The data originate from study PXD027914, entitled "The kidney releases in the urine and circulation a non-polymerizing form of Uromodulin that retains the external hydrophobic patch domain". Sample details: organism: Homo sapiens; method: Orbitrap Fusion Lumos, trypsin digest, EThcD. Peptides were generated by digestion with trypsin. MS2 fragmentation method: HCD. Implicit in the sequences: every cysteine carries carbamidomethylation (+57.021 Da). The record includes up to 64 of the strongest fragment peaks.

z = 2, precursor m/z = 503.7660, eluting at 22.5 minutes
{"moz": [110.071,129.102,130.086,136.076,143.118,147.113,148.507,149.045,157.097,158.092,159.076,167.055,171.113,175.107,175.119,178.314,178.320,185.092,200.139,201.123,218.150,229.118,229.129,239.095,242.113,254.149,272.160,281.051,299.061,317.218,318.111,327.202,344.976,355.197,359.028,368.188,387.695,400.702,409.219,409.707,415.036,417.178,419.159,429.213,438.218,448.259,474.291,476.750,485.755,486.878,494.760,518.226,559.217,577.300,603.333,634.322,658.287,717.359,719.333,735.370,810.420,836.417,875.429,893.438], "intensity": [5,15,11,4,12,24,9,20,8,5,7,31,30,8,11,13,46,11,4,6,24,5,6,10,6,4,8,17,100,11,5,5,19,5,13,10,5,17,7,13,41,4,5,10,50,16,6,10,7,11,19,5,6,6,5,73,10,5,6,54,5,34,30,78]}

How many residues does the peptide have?
It has 10 residues.

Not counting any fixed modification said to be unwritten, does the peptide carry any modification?
No reportable modification.

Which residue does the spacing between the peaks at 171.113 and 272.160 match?
Subtraction gives 101.047, which matches the residue mass of threonine (T) (101.048).

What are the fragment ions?
y1 +K at 147.113 | y2 +A at 218.150 | y3 +V at 317.218 | y4 +M at 448.259 | y5 +E at 577.300 | y6 +G at 634.322 | y7 +T at 735.370 | y7++ at 368.188 | y8 +T at 836.417 | y9 +G at 893.438 | b2 +LG at 171.113 | b3 +T at 272.160 | y1-H2O at 129.102 | y1-NH3 at 130.086 | y2-H2O at 200.139 | y2-NH3 at 201.123 | y7-H2O at 717.359 | y8-H2O++ at 409.707 | y9-H2O at 875.429 | y9-H2O++ at 438.218 | b3-H2O at 254.149 | b4-H2O at 355.197 | a2 at 143.118 | parent-H2O++ at 494.760 | int(GT) at 159.076 | int(GEM) at 318.111 | int(GEMV) at 417.178 | int(TGEM) at 419.159

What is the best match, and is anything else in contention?
LGTTGEMVAK - 0.99

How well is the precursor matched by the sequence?
Using the theoretical m/z of 503.7655, one obtains an error of +1.0 ppm.

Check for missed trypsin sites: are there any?
No missed sites.